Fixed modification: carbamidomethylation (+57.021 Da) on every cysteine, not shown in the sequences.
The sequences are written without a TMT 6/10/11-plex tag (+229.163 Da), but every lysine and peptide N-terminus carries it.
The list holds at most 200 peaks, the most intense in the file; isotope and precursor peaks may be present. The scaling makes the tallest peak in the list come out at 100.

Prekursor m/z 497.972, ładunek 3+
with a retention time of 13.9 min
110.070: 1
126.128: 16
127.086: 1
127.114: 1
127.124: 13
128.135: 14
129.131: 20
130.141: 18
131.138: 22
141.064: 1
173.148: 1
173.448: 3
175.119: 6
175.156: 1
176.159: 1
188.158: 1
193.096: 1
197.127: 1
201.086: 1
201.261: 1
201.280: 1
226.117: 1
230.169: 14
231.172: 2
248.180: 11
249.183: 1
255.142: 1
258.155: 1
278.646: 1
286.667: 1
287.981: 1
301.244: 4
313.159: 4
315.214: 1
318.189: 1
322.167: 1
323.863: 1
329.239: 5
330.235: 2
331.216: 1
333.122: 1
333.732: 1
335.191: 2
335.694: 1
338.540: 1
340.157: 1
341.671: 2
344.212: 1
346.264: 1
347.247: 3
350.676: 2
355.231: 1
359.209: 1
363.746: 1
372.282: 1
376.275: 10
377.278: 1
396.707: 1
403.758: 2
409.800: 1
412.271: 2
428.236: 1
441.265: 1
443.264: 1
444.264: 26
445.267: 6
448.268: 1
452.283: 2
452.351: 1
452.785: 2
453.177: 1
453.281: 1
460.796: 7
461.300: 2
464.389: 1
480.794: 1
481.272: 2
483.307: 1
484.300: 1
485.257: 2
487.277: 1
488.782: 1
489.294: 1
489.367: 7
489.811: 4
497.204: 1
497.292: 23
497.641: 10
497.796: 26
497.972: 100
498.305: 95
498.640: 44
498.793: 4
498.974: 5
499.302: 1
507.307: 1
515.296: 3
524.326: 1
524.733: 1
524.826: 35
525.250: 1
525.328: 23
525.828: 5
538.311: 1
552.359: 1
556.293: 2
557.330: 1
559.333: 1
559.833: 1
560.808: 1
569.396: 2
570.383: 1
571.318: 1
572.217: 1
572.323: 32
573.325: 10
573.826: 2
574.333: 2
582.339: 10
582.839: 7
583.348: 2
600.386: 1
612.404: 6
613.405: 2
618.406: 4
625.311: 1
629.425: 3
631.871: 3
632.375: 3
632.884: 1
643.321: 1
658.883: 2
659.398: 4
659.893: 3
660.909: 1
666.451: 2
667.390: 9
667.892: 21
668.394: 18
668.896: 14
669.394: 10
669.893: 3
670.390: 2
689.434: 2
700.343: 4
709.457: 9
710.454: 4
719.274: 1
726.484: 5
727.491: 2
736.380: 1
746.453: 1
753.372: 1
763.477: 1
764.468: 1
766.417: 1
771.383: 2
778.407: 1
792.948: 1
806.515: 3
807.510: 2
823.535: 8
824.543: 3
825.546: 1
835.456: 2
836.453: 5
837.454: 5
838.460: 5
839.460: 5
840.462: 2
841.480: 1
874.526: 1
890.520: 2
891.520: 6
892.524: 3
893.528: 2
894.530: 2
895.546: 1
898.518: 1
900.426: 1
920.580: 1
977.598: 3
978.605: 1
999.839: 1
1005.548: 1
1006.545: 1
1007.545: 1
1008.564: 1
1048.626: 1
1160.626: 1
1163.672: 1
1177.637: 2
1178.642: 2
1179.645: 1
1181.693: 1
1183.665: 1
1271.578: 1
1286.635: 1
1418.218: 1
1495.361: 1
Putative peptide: VN[Deamidated]AGPPPPKR (very strong, 99%)
Modified residues: deamidation on N2; Share of listed intensity explained: 63%; Backbone bonds with an ion: 8 of 9; Observed mass: 1490.894 Da
Peak identities:
y(1): 175.12
y(3): 629.43
y(3)(2+): 315.21
y(4): 726.48
y(4)(2+): 363.75
y(5): 823.54
y(5)(2+): 412.27
y(6): 920.58
y(6)(2+): 460.80
y(7): 977.60
y(8)(2+): 524.83
y(9): 1163.67
y(9)(2+): 582.34
b(1): 329.24
b(2): 444.26
b(3): 515.30
b(4): 572.32
b(9)(2+): 659.40
y(3)-NH3: 612.40
y(4)-NH3: 709.46
y(4)-NH3(2+): 355.23
y(5)-NH3: 806.52
y(5)-NH3(2+): 403.76
y(6)-NH3(2+): 452.28
y(7)-NH3(2+): 480.79
a(1): 301.24
precursor(3+): 497.97
precursor(2+): 746.45
internal AGP: 226.12
tag ion: 230.17
tag reporter: 126.13
tag reporter: 127.12
tag reporter: 128.14
tag reporter: 129.13
tag reporter: 130.14
tag reporter: 131.14
tag ion+i: 231.17
b(2)+i: 445.27
y(6)-NH3(2+)+i: 452.79
y(6)(2+)+i: 461.30
precursor(3+)+i: 498.31
precursor(3+)+2i: 498.64
precursor(3+)+3i: 498.97
y(8)(2+)+i: 525.33
y(8)(2+)+2i: 525.83
b(4)+i: 573.33
b(4)+2i: 574.33
y(9)(2+)+i: 582.84
y(3)-NH3+i: 613.41
y(4)-NH3+i: 710.45
y(4)+i: 727.49
y(5)+i: 824.54
y(5)+2i: 825.55
y(7)+i: 978.61

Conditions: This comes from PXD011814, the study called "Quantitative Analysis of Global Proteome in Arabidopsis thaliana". In terms of species, the sample is from Arabidopsis thaliana. Quantitative proteomics of Arabidopsis thaliana seedlings comparing the gr1 mutant with wild type. Samples were TMT 6-plex labelled, pooled and fractionated by high pH reverse-phase HPLC, so each run is one fraction of the mixed sample. Liquid nitrogen grinding, urea lysis, TCA precipitation, trypsin digestion, TMT 6-plex labelling, high pH RP-HPLC into 18 fractions, nanoLC-MS/MS on Q Exactive with EASY-nLC 1000. Sample conditions: material: seedling. Protease: trypsin. Acquisition: HCD on Q Exactive.